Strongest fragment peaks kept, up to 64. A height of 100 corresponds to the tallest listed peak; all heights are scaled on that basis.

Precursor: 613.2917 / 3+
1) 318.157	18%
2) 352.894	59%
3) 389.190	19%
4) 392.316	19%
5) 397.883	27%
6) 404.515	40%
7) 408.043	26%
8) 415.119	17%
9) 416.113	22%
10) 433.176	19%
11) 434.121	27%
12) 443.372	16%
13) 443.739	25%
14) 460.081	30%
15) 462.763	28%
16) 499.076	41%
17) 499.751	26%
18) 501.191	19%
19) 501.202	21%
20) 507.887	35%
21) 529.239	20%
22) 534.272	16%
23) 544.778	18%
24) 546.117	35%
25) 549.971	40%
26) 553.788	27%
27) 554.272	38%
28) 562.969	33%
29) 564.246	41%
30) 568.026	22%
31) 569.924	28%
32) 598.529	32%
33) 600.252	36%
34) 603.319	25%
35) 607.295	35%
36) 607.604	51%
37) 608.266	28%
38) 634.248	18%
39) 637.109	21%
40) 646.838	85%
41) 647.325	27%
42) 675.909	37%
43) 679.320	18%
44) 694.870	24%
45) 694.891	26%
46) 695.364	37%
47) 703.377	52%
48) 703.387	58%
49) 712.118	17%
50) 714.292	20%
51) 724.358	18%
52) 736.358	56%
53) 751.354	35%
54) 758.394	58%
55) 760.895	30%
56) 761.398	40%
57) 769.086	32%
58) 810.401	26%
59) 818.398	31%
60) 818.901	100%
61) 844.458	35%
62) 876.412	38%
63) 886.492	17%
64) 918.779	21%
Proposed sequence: SDDDLSVQQKSTQQMK - 0.99
Error: +0.5 ppm
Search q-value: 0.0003
Fragment ions: 534.272 -> y4; 318.157 -> y5^2; 553.788 -> y9^2; 603.319 -> y10^2; 646.838 -> y11^2; 703.377 -> y12^2; 760.895 -> y13^2; 818.398 -> y14^2; 389.190 -> y3-NH3; 544.778 -> y9-H2O^2; 694.870 -> y12-NH3^2; 714.292 -> b7-H2O; 607.295 -> parent-H2O^3; 607.604 -> parent-NH3^3; 761.398 -> y13^2 iso1

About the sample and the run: The sample analysed here came from Mus musculus. Sample conditions: material: muscle; extract: endogenous peptide extract. The peptides were measured without protease digestion. Run on timsTOF HT.